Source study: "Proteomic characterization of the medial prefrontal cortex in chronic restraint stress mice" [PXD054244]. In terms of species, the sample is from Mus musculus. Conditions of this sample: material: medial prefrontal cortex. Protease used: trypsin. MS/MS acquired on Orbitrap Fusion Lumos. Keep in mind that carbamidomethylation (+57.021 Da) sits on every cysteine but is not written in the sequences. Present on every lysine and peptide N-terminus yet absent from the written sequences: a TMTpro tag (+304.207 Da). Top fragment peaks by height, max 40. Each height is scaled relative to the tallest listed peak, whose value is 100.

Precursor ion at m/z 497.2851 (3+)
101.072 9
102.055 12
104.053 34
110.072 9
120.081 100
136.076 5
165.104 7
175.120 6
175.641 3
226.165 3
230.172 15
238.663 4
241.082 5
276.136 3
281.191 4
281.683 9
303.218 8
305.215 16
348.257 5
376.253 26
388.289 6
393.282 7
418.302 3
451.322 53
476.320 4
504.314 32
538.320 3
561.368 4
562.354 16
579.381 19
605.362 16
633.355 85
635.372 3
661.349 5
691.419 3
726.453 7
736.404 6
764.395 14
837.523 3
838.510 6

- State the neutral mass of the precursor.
  1488.833 Da, i.e. (m/z − 1.00728) × 3.

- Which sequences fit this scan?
  AQEMFQK 99%

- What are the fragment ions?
  101.07  immonium Q
102.06  immonium E
104.05  immonium M
120.08  immonium F
226.17  y1^2
276.14  internal-FQ
281.68  y2-17^2
305.22  cleaved tag
348.26  a1
376.25  b1
451.32  y1
476.32  a2
504.31  b2
561.37  y2-18
562.35  y2-17
579.38  y2
605.36  a3
633.36  b3
726.45  y3
736.40  a4
764.40  b4

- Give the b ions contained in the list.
  b1, b2, b3 and b4.

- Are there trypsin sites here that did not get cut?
  No missed sites.

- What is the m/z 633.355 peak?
  m/z 633.355: b3, the first 3 residues (AQE), charge 1+.

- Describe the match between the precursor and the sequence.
  The expected m/z is 497.2825, making the error +5.3 ppm.